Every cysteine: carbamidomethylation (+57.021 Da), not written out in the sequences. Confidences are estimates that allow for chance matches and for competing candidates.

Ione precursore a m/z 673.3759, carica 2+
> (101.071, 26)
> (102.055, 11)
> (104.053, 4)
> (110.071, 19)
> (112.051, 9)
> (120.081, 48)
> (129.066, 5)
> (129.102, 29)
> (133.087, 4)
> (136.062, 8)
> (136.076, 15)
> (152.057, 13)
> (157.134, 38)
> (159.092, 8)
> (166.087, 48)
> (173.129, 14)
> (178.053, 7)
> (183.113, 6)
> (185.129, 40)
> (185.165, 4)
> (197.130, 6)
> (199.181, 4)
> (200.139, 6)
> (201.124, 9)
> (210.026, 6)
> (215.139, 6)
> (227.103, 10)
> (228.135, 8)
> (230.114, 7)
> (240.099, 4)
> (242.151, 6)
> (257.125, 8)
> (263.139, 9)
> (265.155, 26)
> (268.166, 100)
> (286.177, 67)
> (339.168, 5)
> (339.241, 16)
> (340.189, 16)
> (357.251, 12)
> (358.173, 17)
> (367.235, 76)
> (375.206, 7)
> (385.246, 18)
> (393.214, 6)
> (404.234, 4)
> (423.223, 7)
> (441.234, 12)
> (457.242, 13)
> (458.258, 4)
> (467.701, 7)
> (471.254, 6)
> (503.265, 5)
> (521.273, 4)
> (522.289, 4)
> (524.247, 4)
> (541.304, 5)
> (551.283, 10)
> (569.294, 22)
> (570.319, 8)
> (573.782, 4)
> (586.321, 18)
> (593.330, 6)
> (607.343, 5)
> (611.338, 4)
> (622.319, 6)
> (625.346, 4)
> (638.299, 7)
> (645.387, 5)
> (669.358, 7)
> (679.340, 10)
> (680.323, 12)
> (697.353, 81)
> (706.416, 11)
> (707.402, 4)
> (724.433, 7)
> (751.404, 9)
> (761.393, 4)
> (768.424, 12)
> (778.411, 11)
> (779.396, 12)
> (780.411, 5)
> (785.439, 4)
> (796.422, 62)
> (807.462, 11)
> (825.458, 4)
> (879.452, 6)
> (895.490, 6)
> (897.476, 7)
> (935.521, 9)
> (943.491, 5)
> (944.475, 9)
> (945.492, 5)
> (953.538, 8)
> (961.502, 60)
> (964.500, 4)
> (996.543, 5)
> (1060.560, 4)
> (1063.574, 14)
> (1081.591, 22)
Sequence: ALTVPELTQQVF
Assignment confidence: 99%
Other candidates: none
PTMs: none | Calculated mass: 1344.7289 Da | Precursor error: +6.2 ppm | Explained intensity: 67% | Source protein: Tubulin beta chain (TUBB, P07437) | Neutral mass: 1344.737 Da | Termini: one end was not made by the enzyme | Residues the ladder does not order: A1-L2, P5-E6
Interpreted peaks:
m/z 268.166: b3-H2O
m/z 697.353: internal PELTQQ
m/z 367.235: b4-H2O
m/z 286.177: b3
m/z 961.502: y8
m/z 166.087: y1
m/z 120.081: imm F
m/z 185.129: b2
m/z 157.134: a2
m/z 101.071: imm Q
m/z 265.155: y2
m/z 1081.591: b10
m/z 569.294: internal PELTQ
m/z 385.246: b4
m/z 358.173: internal TQQ
m/z 340.189: internal PEL
m/z 1063.574: b10-H2O
m/z 173.129: internal TV-CO
m/z 457.242: internal TQQV
m/z 357.251: a4
m/z 441.234: internal PELT
m/z 706.416: b7-H2O
m/z 102.055: imm E
m/z 807.462: b8-H2O
m/z 227.103: internal PE
m/z 944.475: y8-NH3
m/z 201.124: internal TV
m/z 935.521: b9-H2O
m/z 257.125: internal QQ
m/z 953.538: b9
m/z 228.135: internal QV
m/z 230.114: internal TQ
m/z 375.206: y3-H2O
m/z 200.139: internal QV-CO
m/z 622.319: y5
m/z 471.254: internal LTQQ
m/z 393.214: y3
m/z 183.113: internal TV-H2O
m/z 593.330: b6-H2O
m/z 215.139: internal LT
m/z 197.130: internal VP
m/z 503.265: y4-H2O
m/z 943.491: y8-H2O
m/z 521.273: y4
m/z 611.338: b6
m/z 1060.560: y9

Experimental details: Organism of origin: Homo sapiens. Lysates: urea lysis, methanol/chloroform peptide extraction; supernatants acidified. Reduction/alkylation, Oasis HLB SPE. Nano-LC C18 (Poroshell 50 cm), 95 min gradient, Orbitrap Exploris 480 DDA, stepped HCD. Conditions of this sample: genotype: wild type. Enzymatic digestion was performed using trypsin. Note that the instrument was Orbitrap Exploris 480.